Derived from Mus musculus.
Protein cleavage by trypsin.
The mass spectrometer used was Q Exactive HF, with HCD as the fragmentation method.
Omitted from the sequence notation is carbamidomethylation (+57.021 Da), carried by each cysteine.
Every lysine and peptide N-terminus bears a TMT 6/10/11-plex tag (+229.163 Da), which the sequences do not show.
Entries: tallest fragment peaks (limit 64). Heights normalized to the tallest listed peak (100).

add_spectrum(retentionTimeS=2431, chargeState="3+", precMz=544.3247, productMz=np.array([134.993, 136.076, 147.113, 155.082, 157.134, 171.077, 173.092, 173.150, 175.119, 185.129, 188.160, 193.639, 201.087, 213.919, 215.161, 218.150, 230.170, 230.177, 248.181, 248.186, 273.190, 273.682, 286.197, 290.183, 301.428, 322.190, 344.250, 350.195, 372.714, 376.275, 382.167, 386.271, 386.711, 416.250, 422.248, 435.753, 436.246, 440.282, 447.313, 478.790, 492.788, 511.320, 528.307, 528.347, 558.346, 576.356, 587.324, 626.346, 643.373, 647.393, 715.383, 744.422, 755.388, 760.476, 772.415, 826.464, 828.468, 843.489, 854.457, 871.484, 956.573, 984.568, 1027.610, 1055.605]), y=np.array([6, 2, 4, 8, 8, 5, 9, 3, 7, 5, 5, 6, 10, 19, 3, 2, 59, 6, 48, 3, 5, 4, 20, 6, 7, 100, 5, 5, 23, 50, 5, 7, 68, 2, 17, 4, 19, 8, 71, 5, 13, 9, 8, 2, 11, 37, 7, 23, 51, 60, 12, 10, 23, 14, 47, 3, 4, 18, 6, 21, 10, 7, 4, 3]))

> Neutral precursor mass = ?
From (m/z − 1.00728) × 3 we get 1629.952 Da.

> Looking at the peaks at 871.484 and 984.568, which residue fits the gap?
Delta = 113.084; match: leucine or isoleucine (L/I) (residue mass 113.084).

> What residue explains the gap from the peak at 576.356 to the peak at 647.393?
For a gap of 71.037, the match is alanine (A), with residue mass 71.037.

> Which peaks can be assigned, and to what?
b4^2 at 322.190, y2 at 447.313, b5^2 at 386.711, y4 at 647.393, intact tag at 230.170, b4 at 643.373, y1 at 376.275, b5 at 772.415, y3 at 576.356, b4-NH3 at 626.346, b5-NH3 at 755.388, b6 at 871.484, b6^2 at 436.246, a6 at 843.489, y5 at 760.476, b7^2 at 492.788, y3-H2O at 558.346, a5 at 744.422, internal-AE at 201.087, a7 at 956.573, b3-NH3 at 511.320, internal-AE-CO at 173.092, internal-LA-CO at 157.134, b2-NH3 at 440.282, b8^2 at 528.307, b1 at 386.271, b7 at 984.568, b6-NH3 at 854.457, b1^2 at 193.639, internal-LA at 185.129, a8 at 1027.610, b8 at 1055.605, b3 at 528.347

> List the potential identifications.
RAADEVLAEAK
Probability correct: 0.99